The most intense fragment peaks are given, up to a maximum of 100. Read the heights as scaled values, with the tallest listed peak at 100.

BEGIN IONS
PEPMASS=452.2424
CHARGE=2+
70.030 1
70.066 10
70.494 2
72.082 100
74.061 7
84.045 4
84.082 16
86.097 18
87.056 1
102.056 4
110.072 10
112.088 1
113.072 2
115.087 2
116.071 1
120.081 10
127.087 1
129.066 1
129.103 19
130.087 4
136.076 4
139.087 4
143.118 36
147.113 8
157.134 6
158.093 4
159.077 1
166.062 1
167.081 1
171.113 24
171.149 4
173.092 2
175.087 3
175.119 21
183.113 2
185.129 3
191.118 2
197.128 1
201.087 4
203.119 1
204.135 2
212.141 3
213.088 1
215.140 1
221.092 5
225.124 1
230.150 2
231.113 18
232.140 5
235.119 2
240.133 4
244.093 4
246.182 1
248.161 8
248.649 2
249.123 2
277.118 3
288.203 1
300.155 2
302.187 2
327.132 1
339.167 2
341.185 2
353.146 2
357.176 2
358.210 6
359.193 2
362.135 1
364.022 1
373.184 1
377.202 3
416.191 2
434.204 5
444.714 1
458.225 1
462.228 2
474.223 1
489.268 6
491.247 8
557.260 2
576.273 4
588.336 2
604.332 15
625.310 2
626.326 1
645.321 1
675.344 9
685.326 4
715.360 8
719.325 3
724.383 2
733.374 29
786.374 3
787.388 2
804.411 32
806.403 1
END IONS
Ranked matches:
1. VAELNETK, probability 99%
Modifications: none
Explained intensity: 63%
Bonds covered: 7 of 7
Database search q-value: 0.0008
Residues the ladder does not order: none
Labelled peaks: 72.082: imm. V, 74.061: imm. T, 84.045: imm. E-H2O, 84.082: imm. K-NH3, 86.097: imm. L/I, 87.056: imm. N, 102.056: imm. E, 129.103: y1-H2O+, 130.087: y1-NH3+, 143.118: a2+, 147.113: y1+, 171.113: b2+, 173.092: int(AE-CO), 201.087: int(AE), 230.150: y2-H2O+, 244.093: int(NE), 248.161: y2+, 300.155: b3+, 339.167: int(ELN-H2O), 357.176: int(ELN), 359.193: y3-H2O+, 377.202: y3+, 458.225: int(LNET), 474.223: y4-NH3+, 491.247: y4+, 604.332: y5+, 715.360: y6-H2O+, 733.374: y6+, 787.388: y7-NH3+, 804.411: y7+

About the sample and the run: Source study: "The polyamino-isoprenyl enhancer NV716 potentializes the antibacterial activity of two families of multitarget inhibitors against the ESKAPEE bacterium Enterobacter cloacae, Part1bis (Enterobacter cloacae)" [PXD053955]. Source species: Enterobacter cloacae. The sample: strain: ATCC 23355; material: cell lysate; extract: streptavidin enrichment of click-labelled proteins. The digest was prepared with trypsin. Mass spectrometer: Q Exactive Plus. The peak lists were processed by MaxQuant, which moves fragments of known charge to their 1+ m/z.